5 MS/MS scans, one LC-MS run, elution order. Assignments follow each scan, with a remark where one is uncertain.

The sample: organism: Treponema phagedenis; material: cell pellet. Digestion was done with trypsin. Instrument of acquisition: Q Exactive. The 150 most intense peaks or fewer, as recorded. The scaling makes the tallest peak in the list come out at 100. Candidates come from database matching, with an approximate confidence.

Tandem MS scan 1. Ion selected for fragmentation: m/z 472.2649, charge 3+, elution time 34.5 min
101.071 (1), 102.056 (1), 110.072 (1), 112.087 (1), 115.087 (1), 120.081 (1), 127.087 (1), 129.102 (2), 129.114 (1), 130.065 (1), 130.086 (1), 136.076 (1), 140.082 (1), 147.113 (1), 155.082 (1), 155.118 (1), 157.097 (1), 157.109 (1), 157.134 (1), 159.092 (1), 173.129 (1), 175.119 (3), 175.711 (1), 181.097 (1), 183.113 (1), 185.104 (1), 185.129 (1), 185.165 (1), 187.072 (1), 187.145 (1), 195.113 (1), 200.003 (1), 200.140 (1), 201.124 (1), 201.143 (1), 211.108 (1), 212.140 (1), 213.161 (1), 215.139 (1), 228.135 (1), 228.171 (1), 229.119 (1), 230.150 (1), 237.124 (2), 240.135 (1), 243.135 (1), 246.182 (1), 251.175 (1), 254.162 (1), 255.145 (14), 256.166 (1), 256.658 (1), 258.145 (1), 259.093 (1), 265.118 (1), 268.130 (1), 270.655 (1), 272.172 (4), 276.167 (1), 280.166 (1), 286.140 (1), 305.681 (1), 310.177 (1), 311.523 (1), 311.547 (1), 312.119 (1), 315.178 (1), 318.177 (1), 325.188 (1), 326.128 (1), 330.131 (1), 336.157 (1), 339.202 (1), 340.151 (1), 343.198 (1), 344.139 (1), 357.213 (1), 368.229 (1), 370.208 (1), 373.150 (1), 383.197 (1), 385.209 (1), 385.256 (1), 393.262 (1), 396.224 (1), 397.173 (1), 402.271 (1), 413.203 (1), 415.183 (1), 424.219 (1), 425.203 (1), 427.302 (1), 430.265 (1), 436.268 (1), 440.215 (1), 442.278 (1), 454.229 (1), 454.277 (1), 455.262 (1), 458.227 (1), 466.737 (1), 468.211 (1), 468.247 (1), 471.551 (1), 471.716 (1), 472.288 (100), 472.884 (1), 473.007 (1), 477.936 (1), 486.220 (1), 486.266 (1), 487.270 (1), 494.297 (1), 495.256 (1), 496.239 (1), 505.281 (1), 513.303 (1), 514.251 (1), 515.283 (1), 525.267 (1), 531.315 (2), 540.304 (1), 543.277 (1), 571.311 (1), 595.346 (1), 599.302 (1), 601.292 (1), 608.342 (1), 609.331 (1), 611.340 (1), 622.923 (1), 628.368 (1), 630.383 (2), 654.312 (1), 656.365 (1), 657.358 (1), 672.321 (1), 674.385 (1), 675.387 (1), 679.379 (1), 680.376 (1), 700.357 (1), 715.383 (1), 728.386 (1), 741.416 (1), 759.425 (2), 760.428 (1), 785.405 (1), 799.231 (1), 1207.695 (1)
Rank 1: AKE[Methyl]EAIEVEGVVK 80% / AKEE[Methyl]AIEVEGVVK 10%
The peaks do not settle the modification site.
Explained peaks, taking the likeliest candidate:
y1: 147.113
y2: 246.182
y3²⁺: 173.129
y4: 402.271
y5: 531.315
y6: 630.383
y7: 759.425
b2: 200.140
b3: 343.198
b5: 543.277
b6: 656.365
b7: 785.405
y1-H2O: 129.102
y1-NH3: 130.086
y2-H2O: 228.171
y5-H2O: 513.303
y7-H2O: 741.416
b2-NH3: 183.113
b3-H2O: 325.188
b4-H2O: 454.229
b5-H2O: 525.267
a5: 515.283
a6: 628.368
internal GVV: 256.166
internal VEG-H2O: 268.130
internal VEG: 286.140
internal VEGV: 385.209
internal EVEG: 415.183
imm(E): 102.056
b2 13C: 201.143
y7 13C: 760.428

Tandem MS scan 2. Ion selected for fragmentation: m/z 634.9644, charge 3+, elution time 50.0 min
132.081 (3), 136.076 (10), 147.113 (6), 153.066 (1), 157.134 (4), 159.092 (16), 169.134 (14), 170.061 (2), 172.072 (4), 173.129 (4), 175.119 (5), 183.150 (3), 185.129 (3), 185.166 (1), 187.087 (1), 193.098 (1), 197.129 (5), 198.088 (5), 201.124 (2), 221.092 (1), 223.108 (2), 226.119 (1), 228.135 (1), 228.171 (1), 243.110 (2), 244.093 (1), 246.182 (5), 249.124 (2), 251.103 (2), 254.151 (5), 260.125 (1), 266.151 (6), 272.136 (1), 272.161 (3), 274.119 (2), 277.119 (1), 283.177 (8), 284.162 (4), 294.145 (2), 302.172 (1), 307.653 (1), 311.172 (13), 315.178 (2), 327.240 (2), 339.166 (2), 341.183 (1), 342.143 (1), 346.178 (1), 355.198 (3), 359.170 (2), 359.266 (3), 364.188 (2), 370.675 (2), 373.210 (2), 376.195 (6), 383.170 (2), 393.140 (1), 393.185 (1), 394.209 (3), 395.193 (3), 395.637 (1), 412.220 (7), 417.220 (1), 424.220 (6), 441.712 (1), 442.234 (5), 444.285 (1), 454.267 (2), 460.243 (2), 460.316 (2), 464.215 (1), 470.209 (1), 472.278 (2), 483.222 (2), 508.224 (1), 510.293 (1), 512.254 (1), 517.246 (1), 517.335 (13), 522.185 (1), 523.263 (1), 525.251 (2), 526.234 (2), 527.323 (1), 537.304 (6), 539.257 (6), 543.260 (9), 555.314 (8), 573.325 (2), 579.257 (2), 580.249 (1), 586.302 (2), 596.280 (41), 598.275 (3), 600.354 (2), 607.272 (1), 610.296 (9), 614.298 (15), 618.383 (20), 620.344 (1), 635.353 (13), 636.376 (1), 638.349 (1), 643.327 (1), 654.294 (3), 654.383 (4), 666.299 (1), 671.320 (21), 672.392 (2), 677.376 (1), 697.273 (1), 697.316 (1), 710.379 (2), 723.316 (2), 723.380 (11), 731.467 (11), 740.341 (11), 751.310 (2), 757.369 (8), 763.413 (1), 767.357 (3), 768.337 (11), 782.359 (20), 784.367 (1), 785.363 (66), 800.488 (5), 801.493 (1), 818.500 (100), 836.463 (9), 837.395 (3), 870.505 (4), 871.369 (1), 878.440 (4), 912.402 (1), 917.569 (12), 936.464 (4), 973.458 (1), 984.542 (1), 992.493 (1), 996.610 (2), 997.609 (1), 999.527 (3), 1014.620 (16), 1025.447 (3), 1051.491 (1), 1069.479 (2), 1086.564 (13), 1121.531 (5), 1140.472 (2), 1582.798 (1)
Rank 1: KVVSWYDNEWGYSNR 99%
Intensity explained: 18% | Peptide ends: one end was not made by the enzyme | Order not fixed by the main ion series: K1-V2, S4-W5, S13-N14
Explained peaks:
y1: 175.119
y3: 376.195
y4: 539.257
y5: 596.280
y6: 782.359
y8: 1025.447
y9: 1140.472
b2: 228.171
b3: 327.240
b5: 600.354
b6: 763.413
b7: 878.440
b8: 992.493
b9: 1121.531
y2-NH3: 272.136
y3-NH3: 359.170
y5-NH3: 579.257
y6-NH3²⁺: 383.170
b6-H2O²⁺: 373.210
imm(Y): 136.076
imm(W): 159.092

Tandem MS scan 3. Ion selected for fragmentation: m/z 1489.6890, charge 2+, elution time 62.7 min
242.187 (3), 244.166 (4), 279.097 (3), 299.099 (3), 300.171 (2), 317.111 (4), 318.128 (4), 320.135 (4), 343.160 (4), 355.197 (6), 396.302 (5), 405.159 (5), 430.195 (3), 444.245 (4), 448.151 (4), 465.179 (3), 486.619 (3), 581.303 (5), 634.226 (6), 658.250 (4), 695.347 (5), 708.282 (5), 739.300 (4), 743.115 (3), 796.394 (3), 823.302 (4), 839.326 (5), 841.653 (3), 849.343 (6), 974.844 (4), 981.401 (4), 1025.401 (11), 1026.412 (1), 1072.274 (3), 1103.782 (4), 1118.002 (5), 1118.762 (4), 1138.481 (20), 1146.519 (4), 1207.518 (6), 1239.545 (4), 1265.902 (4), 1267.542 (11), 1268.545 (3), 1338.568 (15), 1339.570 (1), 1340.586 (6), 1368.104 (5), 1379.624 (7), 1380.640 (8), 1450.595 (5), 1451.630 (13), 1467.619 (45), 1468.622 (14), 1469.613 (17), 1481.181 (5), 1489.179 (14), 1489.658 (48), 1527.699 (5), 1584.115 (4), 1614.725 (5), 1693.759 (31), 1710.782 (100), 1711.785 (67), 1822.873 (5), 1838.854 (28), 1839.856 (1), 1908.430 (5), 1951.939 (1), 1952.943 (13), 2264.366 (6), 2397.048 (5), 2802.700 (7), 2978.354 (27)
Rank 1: YDINDSMWLKPYASFYGETNHAEPK selected as M+2 99%
Intensity explained: 49% | Order not fixed by the main ion series: Y1-D2, I3-S6, P11-A13, S14-E18, A22-E23, P24-K25
Explained peaks:
y2: 244.166
y4: 444.245
y5: 581.303
y6: 695.347
y7: 796.394
y12: 1379.624
y15: 1710.782
y16: 1838.854
y17: 1951.939
b2: 279.097
b6: 708.282
b7: 839.326
b8: 1025.401
b9: 1138.481
y3-H2O: 355.197
y15-NH3: 1693.759
internal LK: 242.187
internal NDS-H2O: 299.099
internal WL: 300.171
internal NDS: 317.111
internal MW: 318.128
internal DIN: 343.160
internal SMW: 405.159
internal INDS: 430.195
internal NDSM: 448.151
b8 13C: 1026.412
y15 13C: 1711.785
y16 13C: 1839.856
y17 13C: 1952.943

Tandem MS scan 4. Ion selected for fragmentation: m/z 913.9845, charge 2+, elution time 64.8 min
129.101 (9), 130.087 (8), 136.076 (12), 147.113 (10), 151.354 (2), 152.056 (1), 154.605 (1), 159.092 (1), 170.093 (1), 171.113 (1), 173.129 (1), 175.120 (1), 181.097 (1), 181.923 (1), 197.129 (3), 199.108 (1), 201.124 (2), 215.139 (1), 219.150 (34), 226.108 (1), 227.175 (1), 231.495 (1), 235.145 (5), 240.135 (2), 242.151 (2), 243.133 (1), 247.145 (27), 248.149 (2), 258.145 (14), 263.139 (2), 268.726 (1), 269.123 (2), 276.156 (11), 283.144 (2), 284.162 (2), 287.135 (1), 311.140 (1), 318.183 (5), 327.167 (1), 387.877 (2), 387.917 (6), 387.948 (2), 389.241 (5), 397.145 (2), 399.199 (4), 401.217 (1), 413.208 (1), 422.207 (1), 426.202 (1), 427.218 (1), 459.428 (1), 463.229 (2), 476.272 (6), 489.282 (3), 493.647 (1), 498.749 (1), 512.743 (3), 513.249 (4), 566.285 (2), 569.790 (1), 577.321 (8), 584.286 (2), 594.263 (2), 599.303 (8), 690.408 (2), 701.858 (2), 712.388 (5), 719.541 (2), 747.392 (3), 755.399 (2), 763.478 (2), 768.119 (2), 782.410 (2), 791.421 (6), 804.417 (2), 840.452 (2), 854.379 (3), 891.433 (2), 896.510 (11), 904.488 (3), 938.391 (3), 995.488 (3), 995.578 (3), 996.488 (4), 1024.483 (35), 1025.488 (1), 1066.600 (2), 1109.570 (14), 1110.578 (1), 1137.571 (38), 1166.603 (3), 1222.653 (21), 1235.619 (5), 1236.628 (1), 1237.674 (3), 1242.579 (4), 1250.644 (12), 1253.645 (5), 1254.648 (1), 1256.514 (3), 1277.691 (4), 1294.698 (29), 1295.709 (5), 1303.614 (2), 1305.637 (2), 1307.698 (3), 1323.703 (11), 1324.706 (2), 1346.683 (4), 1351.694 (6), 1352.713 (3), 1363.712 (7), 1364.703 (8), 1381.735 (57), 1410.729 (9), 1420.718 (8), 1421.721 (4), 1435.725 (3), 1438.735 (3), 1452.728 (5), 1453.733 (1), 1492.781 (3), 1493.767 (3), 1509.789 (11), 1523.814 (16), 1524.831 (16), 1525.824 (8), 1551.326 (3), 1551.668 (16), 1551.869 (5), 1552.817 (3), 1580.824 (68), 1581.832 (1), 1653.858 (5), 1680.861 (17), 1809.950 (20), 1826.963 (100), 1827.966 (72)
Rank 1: not identified

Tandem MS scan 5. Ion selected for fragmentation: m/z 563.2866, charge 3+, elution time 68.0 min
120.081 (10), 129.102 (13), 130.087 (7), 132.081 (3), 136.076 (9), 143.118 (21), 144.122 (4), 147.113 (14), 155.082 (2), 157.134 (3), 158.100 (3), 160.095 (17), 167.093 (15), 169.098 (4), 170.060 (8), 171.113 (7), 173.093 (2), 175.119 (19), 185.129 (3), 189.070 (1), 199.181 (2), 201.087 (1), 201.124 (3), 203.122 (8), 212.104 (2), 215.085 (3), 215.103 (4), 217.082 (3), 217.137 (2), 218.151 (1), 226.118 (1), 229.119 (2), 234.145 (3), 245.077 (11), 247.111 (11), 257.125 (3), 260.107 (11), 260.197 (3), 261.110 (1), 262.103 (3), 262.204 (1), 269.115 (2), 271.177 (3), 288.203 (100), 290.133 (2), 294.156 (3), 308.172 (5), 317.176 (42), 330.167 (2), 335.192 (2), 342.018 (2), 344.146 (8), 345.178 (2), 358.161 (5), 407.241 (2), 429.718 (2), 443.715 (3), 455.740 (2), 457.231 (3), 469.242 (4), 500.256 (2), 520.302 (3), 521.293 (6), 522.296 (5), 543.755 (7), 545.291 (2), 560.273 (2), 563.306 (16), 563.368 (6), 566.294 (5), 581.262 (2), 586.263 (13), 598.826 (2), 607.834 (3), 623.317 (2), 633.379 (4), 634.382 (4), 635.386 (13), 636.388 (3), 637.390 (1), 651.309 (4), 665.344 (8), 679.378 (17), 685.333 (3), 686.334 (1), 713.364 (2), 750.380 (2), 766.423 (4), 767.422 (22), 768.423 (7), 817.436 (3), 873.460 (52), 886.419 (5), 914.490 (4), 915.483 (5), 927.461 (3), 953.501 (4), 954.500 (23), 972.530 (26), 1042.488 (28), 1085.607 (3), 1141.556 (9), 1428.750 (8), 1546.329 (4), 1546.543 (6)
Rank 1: AGMVDEIVH[Carbamidomethyl]LYDIR 75%
Explained peaks:
y1: 175.119
y2: 288.203
y4: 566.294
y5: 679.378
y6: 873.460
y7: 972.530
y8: 1085.607
y9²⁺: 607.834
y10²⁺: 665.344
y11: 1428.750
b3: 260.107
y2-NH3: 271.177
y9-H2O²⁺: 598.826
internal VDE: 344.146
internal DEI: 358.161
internal IVH[Carbamidomethyl]: 407.241
internal VDEI: 457.231
internal H[Carbamidomethyl]LYD: 586.263
imm(Y): 136.076
b3 13C: 261.110